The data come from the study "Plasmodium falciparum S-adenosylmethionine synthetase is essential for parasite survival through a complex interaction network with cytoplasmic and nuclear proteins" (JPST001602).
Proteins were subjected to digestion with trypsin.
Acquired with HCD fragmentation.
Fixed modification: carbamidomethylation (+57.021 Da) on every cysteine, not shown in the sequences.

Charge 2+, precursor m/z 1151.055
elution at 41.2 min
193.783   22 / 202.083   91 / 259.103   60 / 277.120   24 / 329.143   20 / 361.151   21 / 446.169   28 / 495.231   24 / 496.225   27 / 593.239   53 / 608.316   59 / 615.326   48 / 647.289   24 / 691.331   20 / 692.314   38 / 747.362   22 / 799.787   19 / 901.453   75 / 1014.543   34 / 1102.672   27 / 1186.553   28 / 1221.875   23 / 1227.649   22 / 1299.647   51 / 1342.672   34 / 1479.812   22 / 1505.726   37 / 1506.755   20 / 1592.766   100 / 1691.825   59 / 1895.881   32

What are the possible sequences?
NSGFGFVSYDNVISAQHAIQF
Certainty: almost certain, 99%
Next best: none close

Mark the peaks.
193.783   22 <?> / 202.083   91 <b2> / 259.103   60 <b3> / 277.120   24 <y2-NH3> / 329.143   20 <internal-DNV> / 361.151   21 <?> / 446.169   28 <b5-NH3> / 495.231   24 <?> / 496.225   27 <?> / 593.239   53 <b6-NH3> / 608.316   59 <?> / 615.326   48 <y5> / 647.289   24 <?> / 691.331   20 <?> / 692.314   38 <b7-NH3> / 747.362   22 <?> / 799.787   19 <?> / 901.453   75 <y8> / 1014.543   34 <y9> / 1102.672   27 <?> / 1186.553   28 <?> / 1221.875   23 <?> / 1227.649   22 <y11> / 1299.647   51 <?> / 1342.672   34 <y12> / 1479.812   22 <?> / 1505.726   37 <y13> / 1506.755   20 <?> / 1592.766   100 <y14> / 1691.825   59 <y15> / 1895.881   32 <?>

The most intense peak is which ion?
That's y14 at m/z 1592.766, in other words the last 14 residues (SYDNVISAQHAIQF), charge 1+.

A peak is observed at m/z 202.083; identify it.
The signal at m/z 202.083 is annotated b2: the first 2 residues (NS), charge 1+.